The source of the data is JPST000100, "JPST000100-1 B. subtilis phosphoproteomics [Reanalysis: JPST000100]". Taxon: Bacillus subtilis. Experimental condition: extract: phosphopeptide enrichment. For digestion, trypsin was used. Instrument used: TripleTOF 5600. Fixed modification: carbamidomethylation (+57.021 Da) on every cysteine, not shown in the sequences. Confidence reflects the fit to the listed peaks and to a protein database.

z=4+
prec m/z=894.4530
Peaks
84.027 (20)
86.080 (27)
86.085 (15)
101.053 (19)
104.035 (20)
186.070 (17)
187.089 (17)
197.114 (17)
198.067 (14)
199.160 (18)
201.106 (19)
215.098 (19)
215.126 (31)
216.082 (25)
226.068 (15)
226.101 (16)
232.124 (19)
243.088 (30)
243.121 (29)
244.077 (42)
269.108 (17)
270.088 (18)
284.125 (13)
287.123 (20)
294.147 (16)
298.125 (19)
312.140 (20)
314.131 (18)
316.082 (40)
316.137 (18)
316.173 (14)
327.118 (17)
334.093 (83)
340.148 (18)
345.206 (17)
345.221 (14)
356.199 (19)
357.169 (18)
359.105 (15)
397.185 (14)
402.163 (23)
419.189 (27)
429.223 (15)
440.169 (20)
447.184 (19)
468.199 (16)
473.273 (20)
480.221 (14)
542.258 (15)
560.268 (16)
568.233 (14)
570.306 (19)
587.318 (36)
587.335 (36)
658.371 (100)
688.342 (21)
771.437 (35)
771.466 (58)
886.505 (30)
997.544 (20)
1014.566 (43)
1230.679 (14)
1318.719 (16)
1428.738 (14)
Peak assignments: y3 +IRG (345.221), y4 +Q (473.273), y5 +N (587.318), y7 +IA (771.437), b4 (447.184), b5 +L (560.268), b5-H2O (542.258), a4 (419.189)
Match: MSDLLQDVNQQLDQTANTLESTDQDIANQIRG
Match confidence: tentative, 60%
Not ruled out: none